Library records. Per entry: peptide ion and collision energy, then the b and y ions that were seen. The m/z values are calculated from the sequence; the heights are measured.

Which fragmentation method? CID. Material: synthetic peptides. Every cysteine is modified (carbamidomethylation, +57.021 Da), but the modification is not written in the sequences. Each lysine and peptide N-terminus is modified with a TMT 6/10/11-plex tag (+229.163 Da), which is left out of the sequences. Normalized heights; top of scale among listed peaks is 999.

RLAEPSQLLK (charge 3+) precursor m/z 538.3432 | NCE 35
489.360[999] "y2"
350.221[789] "b4^2"
506.293[639] "b7^2"
376.276[619] "y1"
562.835[509] "b8^2"
602.444[500] "y3"
914.587[290] "y6"
730.502[260] "y4"
619.377[200] "b9^2"
442.264[180] "b6^2"
699.435[180] "b4"
398.748[140] "b5^2"
285.700[90] "b3^2"
1011.578[90] "b7"
457.797[70] "y6^2"
817.534[60] "y5"
883.520[60] "b6"
570.393[50] "b3"
499.355[30] "b2"
1124.662[30] "b8"
193.639[20] "b1^2"
245.184[20] "y2^2"
250.181[20] "b2^2"
386.271[20] "b1"
522.319[20] "y7^2"
1237.747[10] "b9"

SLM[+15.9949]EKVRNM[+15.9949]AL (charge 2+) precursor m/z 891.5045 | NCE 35
1076.645[999] "y7"
825.957[945] "b10^2"
706.364[785] "b4"
790.439[678] "b9^2"
716.921[624] "b8^2"
620.318[589] "y5"
1162.691[571] "b6"
538.826[464] "y7^2"
430.286[428] "b2"
719.387[410] "y6"
1063.622[321] "b5"
659.899[303] "b7^2"
1205.687[285] "y8"
317.202[214] "b1"
577.322[178] "b3"
733.407[178] "y10^2"
1352.723[178] "y9"
603.347[107] "y8^2"
1465.807[107] "y10"
676.865[89] "y9^2"
1318.792[71] "b7"
581.849[54] "b6^2"
464.217[36] "y4"
532.315[36] "b5^2"
1432.835[36] "b8"

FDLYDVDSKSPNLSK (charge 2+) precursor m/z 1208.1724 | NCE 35
1318.809[999] "y8"
1097.535[939] "b7"
883.440[689] "b5"
962.543[460] "y13^2"
787.488[360] "y5"
1532.905[330] "y10"
659.908[320] "y8^2"
492.266[280] "b2"
766.956[280] "y10^2"
874.520[270] "y6"
1433.836[170] "y9"
1628.857[140] "b10"
768.413[130] "b4"
1020.538[120] "b14^2"
982.508[110] "b6"
605.350[100] "b3"
1541.825[100] "b9"
463.308[90] "y2"
1924.079[90] "y13"
920.480[70] "b12^2"
1647.932[70] "y11"
1231.777[60] "y7"
376.276[50] "y1"
824.470[50] "y11^2"
1184.567[50] "b8"
1810.995[50] "y12"
1953.037[50] "b13"
377.239[40] "b1"
576.392[40] "y3"
906.001[40] "y12^2"
690.435[30] "y4"
717.422[30] "y9^2"
814.932[30] "b10^2"
977.022[30] "b13^2"
1839.953[30] "b12"

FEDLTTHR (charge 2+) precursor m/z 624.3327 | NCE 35
506.281[999] "b2"
1073.547[551] "b7"
742.384[431] "y6"
936.488[396] "b6"
377.239[362] "b1"
871.427[293] "y7"
835.440[207] "b5"
734.392[172] "b4"
514.273[155] "y4"
537.277[121] "b7^2"
413.226[103] "y3"
312.178[86] "y2"
621.308[69] "b3"
627.357[69] "y5"
175.119[34] "y1"
371.696[17] "y6^2"

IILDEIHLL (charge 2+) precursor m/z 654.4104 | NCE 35
532.321[999] "b7^2"
588.863[579] "b8^2"
926.576[250] "b6"
813.492[120] "b5"
684.449[90] "b4"
495.329[50] "y4"
569.422[50] "b3"
382.245[40] "y3"
624.372[40] "y5"
1063.635[30] "b7"
456.338[20] "b2"
739.398[20] "y6"
343.254[10] "b1"

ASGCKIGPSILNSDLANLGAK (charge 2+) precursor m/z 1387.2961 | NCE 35
915.582[999] "y7"
1859.010[971] "b14"
1075.633[874] "b6"
1698.959[874] "y15"
962.549[569] "b5"
1344.768[472] "y11"
1132.655[416] "b7"
1231.684[375] "y10"
1237.196[375] "y20^2"
1079.091[347] "b17^2"
504.334[319] "y3"
1429.824[319] "b10"
1542.908[319] "b11"
1135.633[305] "b18^2"
731.461[264] "y5"
1117.641[264] "y9"
1641.937[264] "y14"
1656.951[250] "b12"
930.008[236] "b14^2"
1030.609[236] "y8"
1164.143[236] "b19^2"
1199.662[222] "b20^2"
617.418[180] "y4"
802.498[180] "y6"
1193.680[180] "y19^2"
986.551[139] "b15^2"
1316.740[139] "b9"
1812.043[139] "y16"
1972.094[139] "b15"
1085.154[125] "y17^2"
1022.069[97] "b16^2"
1229.708[97] "b8"
1457.853[97] "y12"
828.979[83] "b12^2"
1165.169[83] "y18^2"
1544.885[83] "y13"
1743.983[83] "b13"
715.416[69] "b10^2"
447.313[55] "y2"
605.291[42] "b4"
872.495[42] "b13^2"
616.346[28] "y10^2"
771.958[28] "b11^2"
906.525[28] "y16^2"
849.983[14] "y15^2"

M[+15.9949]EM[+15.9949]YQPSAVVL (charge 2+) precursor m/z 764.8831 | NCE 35
944.406[999] "b5"
585.361[500] "y6"
1199.527[154] "b8"
1298.596[115] "b9"
713.419[38] "y7"
816.347[38] "b4"

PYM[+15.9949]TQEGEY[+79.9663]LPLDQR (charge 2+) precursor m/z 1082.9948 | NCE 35
1052.492[999] "b7"
1862.812[220] "b13"
628.341[200] "y5"
1170.519[180] "y9"
995.471[140] "b6"
1537.648[130] "b10"
741.425[80] "y6"
984.455[80] "y7"
303.178[60] "y2"
866.428[50] "b5"
1181.535[50] "b8"
1424.564[40] "b9"
418.204[30] "y3"
490.286[30] "b2"
1747.785[30] "b12"
531.289[20] "y4"
637.322[20] "b3"
714.314[20] "y11^2"
738.369[20] "b4"
919.887[20] "y14^2"
1528.668[20] "y12"
764.838[10] "y12^2"
838.355[10] "y13^2"
1113.498[10] "y8"
1299.562[10] "y10"
1990.871[10] "b14"

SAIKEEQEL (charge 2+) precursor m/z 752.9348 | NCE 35
687.387[999] "b8^2"
622.866[719] "b7^2"
558.837[330] "b6^2"
494.316[220] "b5^2"
559.319[180] "y7^2"
1004.546[130] "y6"
501.323[90] "b3"
429.794[70] "b4^2"
1117.630[60] "y7"
1188.667[60] "y8"
388.239[50] "b2"
594.837[50] "y8^2"
987.624[50] "b5"
1116.667[50] "b6"
317.202[40] "b1"
858.581[40] "b4"
389.203[20] "y3"
502.777[20] "y6^2"
518.246[20] "y4"
647.288[20] "y5"
1244.725[20] "b7"

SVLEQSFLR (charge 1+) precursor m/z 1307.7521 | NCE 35
1133.640[999] "b8"
1020.556[629] "b7"
786.456[440] "b5"
650.362[410] "y5"
873.488[400] "b6"
658.397[360] "b4"
529.355[170] "b3"
416.271[90] "b2"
991.557[60] "y8"
522.303[40] "y4"
892.489[40] "y7"
779.405[30] "y6"
435.271[10] "y3"